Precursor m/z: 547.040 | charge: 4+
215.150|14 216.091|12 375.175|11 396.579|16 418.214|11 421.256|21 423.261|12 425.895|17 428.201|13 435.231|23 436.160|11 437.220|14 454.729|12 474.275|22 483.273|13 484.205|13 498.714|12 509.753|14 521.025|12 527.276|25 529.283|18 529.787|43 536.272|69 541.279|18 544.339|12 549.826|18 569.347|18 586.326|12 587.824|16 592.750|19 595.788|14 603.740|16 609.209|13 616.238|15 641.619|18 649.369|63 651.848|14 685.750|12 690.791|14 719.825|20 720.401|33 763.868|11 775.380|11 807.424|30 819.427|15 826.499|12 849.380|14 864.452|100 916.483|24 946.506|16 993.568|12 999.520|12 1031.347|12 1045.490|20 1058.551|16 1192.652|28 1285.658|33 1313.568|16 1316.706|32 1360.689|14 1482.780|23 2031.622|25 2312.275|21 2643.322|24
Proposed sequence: KM(+15.99)KPLDGSALYTGSALDFVR
Confidence: fairly confident, 90%
Mods: oxidation on M2
Chemical formula: C97H157N25O30S
Calculated mass: 2184.1249 Da
Species: Homo sapiens
Measured neutral mass: 2184.131 Da
Order taken from the database: K1-S8, A9-L10, Y11-T12, F18-R20
Assigned peaks: y3 (421.256) | b8++ (437.220) | b4-H2O (483.273) | b10++ (529.283) | y4 (536.272) | y5 (649.369) | y6 (720.401) | y7 (807.424) | y8 (864.452) | y18-H2O++ (946.506) | b10-CH4SO (993.568) | b13-H2O (1360.689)

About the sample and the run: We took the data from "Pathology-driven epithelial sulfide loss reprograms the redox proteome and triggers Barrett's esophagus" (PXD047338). The sample analysed here came from Homo sapiens. Sample details: material: esophageal biopsy. Peptides were generated by digestion with trypsin. Note that the instrument was timsTOF Pro 2.